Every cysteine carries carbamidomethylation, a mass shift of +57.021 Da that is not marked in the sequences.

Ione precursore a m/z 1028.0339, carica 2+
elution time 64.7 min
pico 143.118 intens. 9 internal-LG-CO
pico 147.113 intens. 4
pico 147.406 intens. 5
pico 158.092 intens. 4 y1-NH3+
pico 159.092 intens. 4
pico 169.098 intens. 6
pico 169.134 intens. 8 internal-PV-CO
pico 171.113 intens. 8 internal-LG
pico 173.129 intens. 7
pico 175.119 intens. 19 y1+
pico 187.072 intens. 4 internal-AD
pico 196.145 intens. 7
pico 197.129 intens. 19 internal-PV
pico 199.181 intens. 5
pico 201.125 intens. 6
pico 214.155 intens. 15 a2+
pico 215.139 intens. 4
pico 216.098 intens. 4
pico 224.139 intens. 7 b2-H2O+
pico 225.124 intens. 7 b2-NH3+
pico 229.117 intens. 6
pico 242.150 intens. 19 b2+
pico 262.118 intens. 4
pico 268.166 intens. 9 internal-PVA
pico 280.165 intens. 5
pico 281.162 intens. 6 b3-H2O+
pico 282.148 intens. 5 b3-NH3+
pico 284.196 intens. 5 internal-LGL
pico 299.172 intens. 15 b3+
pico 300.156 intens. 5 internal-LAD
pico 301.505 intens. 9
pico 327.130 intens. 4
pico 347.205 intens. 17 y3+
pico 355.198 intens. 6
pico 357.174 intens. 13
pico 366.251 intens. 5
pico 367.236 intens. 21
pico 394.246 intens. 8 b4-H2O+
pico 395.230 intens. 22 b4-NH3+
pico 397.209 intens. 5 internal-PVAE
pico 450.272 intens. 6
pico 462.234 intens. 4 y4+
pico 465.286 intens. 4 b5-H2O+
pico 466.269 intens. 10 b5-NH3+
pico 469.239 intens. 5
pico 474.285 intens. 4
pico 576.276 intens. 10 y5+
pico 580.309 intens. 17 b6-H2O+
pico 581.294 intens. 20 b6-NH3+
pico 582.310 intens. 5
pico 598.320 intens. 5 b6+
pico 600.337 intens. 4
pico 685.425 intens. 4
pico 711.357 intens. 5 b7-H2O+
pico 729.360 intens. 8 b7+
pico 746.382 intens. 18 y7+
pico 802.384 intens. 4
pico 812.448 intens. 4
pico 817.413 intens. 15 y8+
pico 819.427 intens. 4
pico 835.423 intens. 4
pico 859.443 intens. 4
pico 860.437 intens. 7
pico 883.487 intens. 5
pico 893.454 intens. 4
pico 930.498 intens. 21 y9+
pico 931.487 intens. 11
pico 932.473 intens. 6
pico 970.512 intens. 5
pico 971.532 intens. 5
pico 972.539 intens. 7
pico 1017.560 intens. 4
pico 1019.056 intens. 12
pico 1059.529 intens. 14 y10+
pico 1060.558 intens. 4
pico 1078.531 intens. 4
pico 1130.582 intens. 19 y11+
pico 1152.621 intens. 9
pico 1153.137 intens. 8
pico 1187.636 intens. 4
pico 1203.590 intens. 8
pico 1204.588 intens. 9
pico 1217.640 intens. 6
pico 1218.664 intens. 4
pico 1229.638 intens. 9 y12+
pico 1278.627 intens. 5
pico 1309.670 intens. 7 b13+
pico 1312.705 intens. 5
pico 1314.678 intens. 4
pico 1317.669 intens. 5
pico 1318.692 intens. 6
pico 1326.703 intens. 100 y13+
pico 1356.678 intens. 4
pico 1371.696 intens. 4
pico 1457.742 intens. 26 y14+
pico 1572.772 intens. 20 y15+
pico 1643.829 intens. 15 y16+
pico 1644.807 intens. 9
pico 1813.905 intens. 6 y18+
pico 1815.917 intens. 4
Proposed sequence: QLGLADMPVAELAGLNDTAR
Confidence in the match: 99%
Formula: C87H147N25O30S
Theoretical neutral mass: 2054.0466 Da
Bond coverage: 16 of 19
Measured neutral mass: 2054.053 Da

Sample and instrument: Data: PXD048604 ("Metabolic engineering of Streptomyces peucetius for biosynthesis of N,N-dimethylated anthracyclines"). Source species: Streptomyces peucetius subsp. caesius. Enzyme: trypsin. Tandem mass spectra were obtained on Q Exactive HF by means of HCD fragmentation.